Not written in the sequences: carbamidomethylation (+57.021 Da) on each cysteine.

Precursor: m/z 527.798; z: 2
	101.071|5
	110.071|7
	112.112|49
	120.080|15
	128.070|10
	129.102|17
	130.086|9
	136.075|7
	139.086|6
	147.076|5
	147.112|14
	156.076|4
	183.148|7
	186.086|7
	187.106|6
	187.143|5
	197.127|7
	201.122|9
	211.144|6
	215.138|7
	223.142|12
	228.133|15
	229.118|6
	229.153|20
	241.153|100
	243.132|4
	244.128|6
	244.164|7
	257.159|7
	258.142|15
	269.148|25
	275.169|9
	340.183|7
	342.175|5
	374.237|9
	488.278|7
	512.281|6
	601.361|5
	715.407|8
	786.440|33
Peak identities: {"147.11": "y1 +K", "275.17": "y2 +Q", "374.24": "y3 +V", "488.28": "y4 +N", "601.36": "y5 +L", "715.41": "y6 +N", "786.44": "y7 +A", "269.15": "b2 +[+26.0157]-EL", "340.18": "b3 +A", "129.10": "y1-H2O", "130.09": "y1-NH3", "257.16": "y2-H2O", "258.14": "y2-NH3", "128.07": "a1", "241.15": "a2", "186.09": "int(AN)", "228.13": "int(NL)", "342.18": "int(NLN)", "101.07": "Q immonium"}
Proposed peptides:
* [+26.0157]-ELANLNVQK (confidence 0.85)
Bond coverage: 7 of 8 | Protein match: Ribosomal 60S subunit protein L35B (DASC09_007580, A0AAV5QGY2) | Residues: 27-35 | Measured neutral mass: 1053.581 Da | Order taken from the database: E1-L2

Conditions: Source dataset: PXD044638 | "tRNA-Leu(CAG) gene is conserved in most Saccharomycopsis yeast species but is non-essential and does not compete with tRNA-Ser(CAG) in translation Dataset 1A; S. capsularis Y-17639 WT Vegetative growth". The analysed material came from Saccharomycopsis capsularis. Conditions of this sample: strain: NRRL Y-17639; genotype: wild type; material: cells; medium: YPD agar; time: vegetative growth, 3 days. Digestion: trypsin. Acquisition instrument: Q Exactive. Charge deconvolution was applied to those fragments whose charge was readable.